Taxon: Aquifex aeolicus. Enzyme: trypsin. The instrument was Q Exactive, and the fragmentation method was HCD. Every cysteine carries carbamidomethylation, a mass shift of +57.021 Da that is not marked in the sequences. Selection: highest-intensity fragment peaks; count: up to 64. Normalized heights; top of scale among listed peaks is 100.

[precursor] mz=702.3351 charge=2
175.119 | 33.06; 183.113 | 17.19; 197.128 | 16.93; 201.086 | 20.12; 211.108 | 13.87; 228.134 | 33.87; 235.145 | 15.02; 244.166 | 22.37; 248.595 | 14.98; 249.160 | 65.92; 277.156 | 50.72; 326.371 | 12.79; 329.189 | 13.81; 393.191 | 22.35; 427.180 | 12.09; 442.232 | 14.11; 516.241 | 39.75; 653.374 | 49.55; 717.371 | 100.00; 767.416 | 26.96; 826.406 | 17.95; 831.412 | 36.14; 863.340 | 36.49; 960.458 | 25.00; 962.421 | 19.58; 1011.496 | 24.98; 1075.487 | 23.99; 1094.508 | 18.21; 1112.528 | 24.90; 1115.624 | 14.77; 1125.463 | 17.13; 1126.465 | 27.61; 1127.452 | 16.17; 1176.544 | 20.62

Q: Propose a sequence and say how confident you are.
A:
1) LNTDENPNIAM[Oxidation]R - 99%

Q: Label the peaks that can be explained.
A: 175.12 y1 +R, 393.19 y3 +AM[Oxidation], 717.37 y6 +PNI, 831.41 y7 +N, 960.46 y8 +E, 1075.49 y9 +D, 1176.54 y10 +T, 228.13 b2 +LN, 653.37 y6-CH4SO, 767.42 y7-CH4SO, 1112.53 y10-CH4SO, 211.11 b2-NH3, 427.18 b4-NH3

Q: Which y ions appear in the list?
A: y1, y3, y6, y7, y8, y9 and y10.

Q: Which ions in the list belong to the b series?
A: b2.

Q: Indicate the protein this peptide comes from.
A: Thioredoxin (trxA1, O67747), residues 59 to 70.

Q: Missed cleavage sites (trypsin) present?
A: Missed cleavages: none.